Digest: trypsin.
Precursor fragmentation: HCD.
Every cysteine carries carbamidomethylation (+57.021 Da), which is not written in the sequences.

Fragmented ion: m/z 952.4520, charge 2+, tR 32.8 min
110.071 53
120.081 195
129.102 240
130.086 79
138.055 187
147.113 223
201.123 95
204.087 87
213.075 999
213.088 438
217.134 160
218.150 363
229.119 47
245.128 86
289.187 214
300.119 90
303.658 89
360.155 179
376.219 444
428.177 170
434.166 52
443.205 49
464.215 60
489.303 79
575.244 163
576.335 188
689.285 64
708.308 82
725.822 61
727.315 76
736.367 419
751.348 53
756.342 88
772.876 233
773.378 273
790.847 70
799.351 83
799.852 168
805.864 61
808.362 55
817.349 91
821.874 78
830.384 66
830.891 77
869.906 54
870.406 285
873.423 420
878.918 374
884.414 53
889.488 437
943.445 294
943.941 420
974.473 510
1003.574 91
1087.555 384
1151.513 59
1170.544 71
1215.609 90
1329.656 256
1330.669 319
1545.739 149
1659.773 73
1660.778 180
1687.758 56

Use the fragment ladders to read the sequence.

Neutral mass 1902.889 Da (precursor m/z 952.4520, 2+).

With water plus a proton (19.018) as the starting point, the y ladder from the C-terminus reads:
y1 147.113: +128.095 = K
y2 218.150: +71.037 = A
y3 289.187: +71.037 = A
y4 376.219: +87.032 = S
y5 489.303: +113.084 = L/I
y6 576.335: +87.032 = S
y7 736.367: +160.032 = C(+57.02)
y8 873.423: +137.056 = H
y9 974.473: +101.050 = T
y10 1087.555: +113.082 = L/I
y11 1215.609: +128.054 = Q
y12 1329.656: +114.047 = N
y ion 1659.773: +330.117 = a gap that this step does not resolve
MH+ exceeds the last y ion by 244.12, corresponding to a gap consistent with F + P, or L/I + M

b series | from N-terminus | start H+ (1.007):
b2 245.128: +244.121 = a gap consistent with F + P, or L/I + M
b3 360.155: +115.027 = D
b5 575.244: +215.089 = a gap consistent with N + T, or Q + S
b6 689.285: +114.041 = N
b7 817.349: +128.064 = Q

The steps fix [244.121]D[215.089]NQLTHCSLSAAK, where a mass stands for residues that they leave open. Read L as L or I.

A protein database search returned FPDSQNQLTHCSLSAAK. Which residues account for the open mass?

The gap of 244.121 is FP, calculated 244.121.
The gap of 215.089 is SQ, calculated 215.091.
The whole peptide comes to 1902.889 Da, against 1902.889 measured.

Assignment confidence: confident
Peaks accounted for: 110.07 = imm. H | 120.08 = imm. F | 129.10 = y1-H2O | 130.09 = y1-NH3 | 147.11 = y1 | 201.12 = y2-NH3 | 213.09 = internal PD | 217.13 = a2 | 218.15 = y2 | 245.13 = b2 | 289.19 = y3 | 300.12 = internal PDS | 360.16 = b3 | 376.22 = y4 | 428.18 = internal PDSQ | 489.30 = y5 | 575.24 = b5 | 576.34 = y6 | 689.29 = b6 | 708.31 = b12++ | 736.37 = y7 | 772.88 = y14++ | 773.38 = y14++ 13C | 799.85 = b14-NH3++ | 808.36 = b14++ | 817.35 = b7 | 821.87 = y15-NH3++ | 830.38 = y15++ | 830.89 = y15++ 13C | 869.91 = y16-H2O++ | 873.42 = y8 | 878.92 = y16++ | 943.45 = parent-H2O++ | 943.94 = parent-NH3++ | 974.47 = y9 | 1087.56 = y10 | 1151.51 = b10-NH3 | 1215.61 = y11 | 1329.66 = y12 | 1330.67 = y12 13C | 1659.77 = y15